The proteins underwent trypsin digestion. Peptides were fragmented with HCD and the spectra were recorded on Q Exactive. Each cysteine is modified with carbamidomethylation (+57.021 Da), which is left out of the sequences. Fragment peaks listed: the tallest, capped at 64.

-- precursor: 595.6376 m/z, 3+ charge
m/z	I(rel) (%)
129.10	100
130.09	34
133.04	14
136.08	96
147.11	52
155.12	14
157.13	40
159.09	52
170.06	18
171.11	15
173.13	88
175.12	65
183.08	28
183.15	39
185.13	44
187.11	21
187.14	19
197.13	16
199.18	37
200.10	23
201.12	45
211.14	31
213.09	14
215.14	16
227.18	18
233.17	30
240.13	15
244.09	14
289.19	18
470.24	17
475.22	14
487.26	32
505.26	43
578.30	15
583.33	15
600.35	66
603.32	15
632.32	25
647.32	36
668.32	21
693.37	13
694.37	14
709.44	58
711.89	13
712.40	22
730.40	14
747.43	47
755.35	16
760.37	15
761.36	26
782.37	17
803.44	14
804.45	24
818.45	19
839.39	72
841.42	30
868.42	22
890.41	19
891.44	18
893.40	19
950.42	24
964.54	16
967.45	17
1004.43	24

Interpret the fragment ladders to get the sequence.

The precursor at m/z 595.6376, charge 3+, has a neutral mass of 1783.891 Da.

Take water plus a proton (19.018) as the start and read the y series from the C-terminus:
y1 147.11: +128.09 = K
y3 289.19: +142.08 = possibly A + A
y5 505.26: +216.07 = tentatively D + T, or E + S, order unknown
y6 668.32: +163.06 = Y
y7 782.37: +114.05 = N
y8 839.39: +57.02 = G
y9 967.45: +128.06 = Q
Whole peptide (MH+) minus the last y ion: 817.45 = an open gap

Start at 1.007 (a proton) and follow the b series from the N-terminus:
b1 155.12: +154.11 = K with the terminal +26.02
b(n) 487.26: +332.14 = an open gap
b(n) 600.35: +113.09 = L/I
b(n) 747.43: +147.08 = F
b(n) 818.45: +71.02 = A

Partial sequence: [+26.0157]-K<gap 332.14>LFAQGNY<gap 216.07><gap 142.08>K. Each L may be isoleucine.

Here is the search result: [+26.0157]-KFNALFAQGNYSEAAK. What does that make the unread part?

FNA accounts for the 332.14 gap (calc. 332.148).
SE accounts for the 216.07 gap (calc. 216.075).
AA accounts for the 142.08 gap (calc. 142.074).
Calculated mass 1783.889 Da; observed 1783.891 Da.

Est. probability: 0.85
Labelled peaks:
129.10 → y1-H2O
130.09 → y1-NH3
136.08 → imm. Y
147.11 → y1
155.12 → b1
200.10 → b3-NH3(2+)
201.12 → y2-NH3
289.19 → y3
470.24 → b4-NH3
475.22 → y9-H2O(2+)
487.26 → b4
505.26 → y5
583.33 → b5-NH3
600.35 → b5
632.32 → b11-NH3(2+)
668.32 → y6
730.40 → b6-NH3
747.43 → b6
782.37 → y7
818.45 → b7
839.39 → y8
950.42 → y9-NH3
967.45 → y9